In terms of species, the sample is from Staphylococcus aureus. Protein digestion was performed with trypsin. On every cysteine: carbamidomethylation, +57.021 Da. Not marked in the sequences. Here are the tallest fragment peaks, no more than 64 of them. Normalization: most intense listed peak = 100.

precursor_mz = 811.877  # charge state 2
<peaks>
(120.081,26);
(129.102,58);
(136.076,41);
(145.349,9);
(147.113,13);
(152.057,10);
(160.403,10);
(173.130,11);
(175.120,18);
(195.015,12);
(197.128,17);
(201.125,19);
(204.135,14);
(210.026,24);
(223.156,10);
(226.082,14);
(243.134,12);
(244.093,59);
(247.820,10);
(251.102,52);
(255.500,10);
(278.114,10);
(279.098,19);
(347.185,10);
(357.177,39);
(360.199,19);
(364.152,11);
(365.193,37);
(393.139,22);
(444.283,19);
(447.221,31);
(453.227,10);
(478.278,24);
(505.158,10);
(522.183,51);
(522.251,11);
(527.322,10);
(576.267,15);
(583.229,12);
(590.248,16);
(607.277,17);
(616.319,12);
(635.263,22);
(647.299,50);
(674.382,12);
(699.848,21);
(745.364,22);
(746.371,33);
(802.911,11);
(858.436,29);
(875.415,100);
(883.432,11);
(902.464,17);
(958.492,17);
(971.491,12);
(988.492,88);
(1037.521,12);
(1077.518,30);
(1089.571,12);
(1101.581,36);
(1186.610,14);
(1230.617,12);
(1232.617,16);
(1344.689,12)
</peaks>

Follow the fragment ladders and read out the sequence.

Converting the precursor at m/z 811.877 (2+) to neutral mass gives 1621.739 Da.

y series, reading in from the C-terminus, initial value water plus a proton (19.018):
y1 147.113: +128.095 = K
y2 204.135: +57.022 = G
y4 447.221: +243.086 = perhaps D + Q, or E + N, or G + W (order unknown)
y5 576.267: +129.046 = E
y6 647.299: +71.032 = A
y7 746.371: +99.072 = V
y8 875.415: +129.044 = E
y9 988.492: +113.077 = L/I
y10 1101.581: +113.089 = L/I
y11 1230.617: +129.036 = E
Last y -> MH+ (whole peptide): 392.13 = unidentified residues

b series from the N-terminal end, starting value H+ (1.007):
b2 279.098: +278.091 = perhaps D + Y, or F + M, or M + M(+15.99) (order unknown)
b3 393.139: +114.041 = N
b4 522.183: +129.044 = E
b5 635.263: +113.080 = L/I

That gives [278.091 Da]NELLEVAE[243.086 Da]GK; these steps do not settle the rest. I and L are not distinguished.

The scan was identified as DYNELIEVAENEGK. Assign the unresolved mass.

Gap 278.091 -> DY (278.090)
Gap 243.086 -> NE (243.086)
Peptide mass: 1621.747 Da (calculated).

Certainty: fairly high, 90%
Fragment annotation: 875.415 y8, 988.492 y9, 244.093 internal NE, 129.102 y1-H2O, 251.102 a2, 522.183 b4, 647.299 y6, 136.076 Imm-Y, 357.177 internal NEL, 1101.581 y10, 746.371 y7, 447.221 y4, 393.139 b3, 745.364 y13-H2O(2+), 635.263 b5, 279.098 b2, 607.277 a5, 576.267 y5, 226.082 internal NE-H2O, 204.135 y2, 147.113 y1, 243.134 internal EL, 1230.617 y11, 278.114 internal YN, 505.158 b4-NH3